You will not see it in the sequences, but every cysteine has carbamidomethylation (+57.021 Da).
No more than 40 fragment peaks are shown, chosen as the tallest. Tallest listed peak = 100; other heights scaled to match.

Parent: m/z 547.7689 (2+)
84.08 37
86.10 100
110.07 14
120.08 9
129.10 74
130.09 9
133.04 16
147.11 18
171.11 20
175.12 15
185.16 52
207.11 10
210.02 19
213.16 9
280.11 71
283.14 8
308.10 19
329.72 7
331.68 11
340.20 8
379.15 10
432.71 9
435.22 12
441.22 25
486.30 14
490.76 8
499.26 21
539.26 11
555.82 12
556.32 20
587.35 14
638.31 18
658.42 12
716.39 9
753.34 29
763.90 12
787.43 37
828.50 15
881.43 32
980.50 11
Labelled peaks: 147.11 is y1 | 486.30 is y4 | 587.35 is y5 | 716.39 is y6 | 787.43 is y7 | 308.10 is b2 | 379.15 is b3 | 129.10 is y1-H2O | 130.09 is y1-NH3 | 133.04 is a1 | 280.11 is a2 | 340.20 is int PNK | 84.08 is Imm-K-NH3 | 120.08 is Imm-F
Rank 1: CFAETPNKK
Conf.: 0.99
PTMs: only the fixed ones
Formula: C47H75N13O15S
Monoisotopic mass: 1093.5226 Da
Error: +0.6 ppm
Matched intensity: 40%
Residues the ladder does not order: C1-F2, P6-K8

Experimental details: Organisms in this study: Homo sapiens and Mus musculus. Enzyme used for proteolysis: trypsin. MS used: Q Exactive.